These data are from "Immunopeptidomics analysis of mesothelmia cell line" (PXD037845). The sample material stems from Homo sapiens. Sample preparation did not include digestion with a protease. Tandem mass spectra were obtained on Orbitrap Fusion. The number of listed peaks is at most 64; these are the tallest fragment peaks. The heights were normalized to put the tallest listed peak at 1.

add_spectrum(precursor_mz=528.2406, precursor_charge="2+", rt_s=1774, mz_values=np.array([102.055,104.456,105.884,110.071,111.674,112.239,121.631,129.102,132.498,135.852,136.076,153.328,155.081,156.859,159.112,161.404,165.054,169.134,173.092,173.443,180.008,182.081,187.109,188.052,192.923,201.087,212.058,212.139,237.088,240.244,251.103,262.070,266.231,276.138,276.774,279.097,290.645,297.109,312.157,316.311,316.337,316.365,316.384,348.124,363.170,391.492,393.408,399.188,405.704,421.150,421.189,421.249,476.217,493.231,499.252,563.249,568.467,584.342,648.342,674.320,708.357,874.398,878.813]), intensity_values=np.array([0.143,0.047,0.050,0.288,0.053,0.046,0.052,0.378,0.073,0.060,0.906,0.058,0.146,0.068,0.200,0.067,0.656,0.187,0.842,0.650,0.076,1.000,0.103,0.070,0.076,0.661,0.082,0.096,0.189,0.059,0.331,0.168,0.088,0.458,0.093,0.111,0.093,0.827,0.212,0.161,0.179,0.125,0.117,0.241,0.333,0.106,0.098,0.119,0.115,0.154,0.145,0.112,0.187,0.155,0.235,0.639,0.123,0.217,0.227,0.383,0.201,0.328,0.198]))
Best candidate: AEM[Oxidation]KSPVDY
Estimated probability: 99%
Elemental formula: C45H70N10O17S
Calculated monoisotopic mass: 1054.4641 Da
Backbone bonds with an ion: 6 of 8
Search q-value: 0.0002
Protein's organism: Homo sapiens
Stretches of unproven order: A1-E2, P6-V7
Marked peaks: 102.055 imm(E) | 136.076 imm(Y) | 173.092 a2 | 182.081 y1 | 201.087 b2 | 276.138 int M[Oxidation]K | 279.097 y2-H2O | 297.109 y2 | 312.157 int PVD | 348.124 b3 | 363.170 int M[Oxidation]KS | 399.188 int SPVD | 476.217 b4 | 493.231 y4 | 499.252 b5-CH4SO | 563.249 b5 | 708.357 y6 | 874.398 b8